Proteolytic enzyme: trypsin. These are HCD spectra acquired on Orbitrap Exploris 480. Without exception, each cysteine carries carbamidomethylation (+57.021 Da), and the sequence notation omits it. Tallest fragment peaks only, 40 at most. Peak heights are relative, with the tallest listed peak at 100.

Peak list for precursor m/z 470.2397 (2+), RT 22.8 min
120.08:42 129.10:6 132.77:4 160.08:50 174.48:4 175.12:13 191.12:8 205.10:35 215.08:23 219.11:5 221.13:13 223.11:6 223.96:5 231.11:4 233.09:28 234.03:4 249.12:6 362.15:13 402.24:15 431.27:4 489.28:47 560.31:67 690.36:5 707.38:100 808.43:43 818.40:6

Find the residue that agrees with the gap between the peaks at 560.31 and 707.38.
With a residue mass of 147.07, phenylalanine (F) matches the gap of 147.07.

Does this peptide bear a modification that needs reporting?
Modifications to report: none.

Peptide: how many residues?
9 amino acid residues.

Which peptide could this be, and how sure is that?
MTFASGAVR
How sure: firm, 99%
Lower-ranked matches: none

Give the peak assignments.
175.12 is y1, 402.24 is y4, 489.28 is y5, 560.31 is y6, 707.38 is y7, 808.43 is y8, 233.09 is b2, 215.08 is b2-H2O, 362.15 is b3-H2O, 205.10 is a2, 191.12 is FA-CO internal, 219.11 is FA internal, 221.13 is TF-CO internal, 231.11 is TF-H2O internal, 249.12 is TF internal, 120.08 is imm. F

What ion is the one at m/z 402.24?
That peak, m/z 402.24, is y4: the last 4 residues (GAVR), charge 1+.

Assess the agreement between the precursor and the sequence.
Theoretical m/z 470.2395; mass error +0.5 ppm.

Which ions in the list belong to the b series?
b2.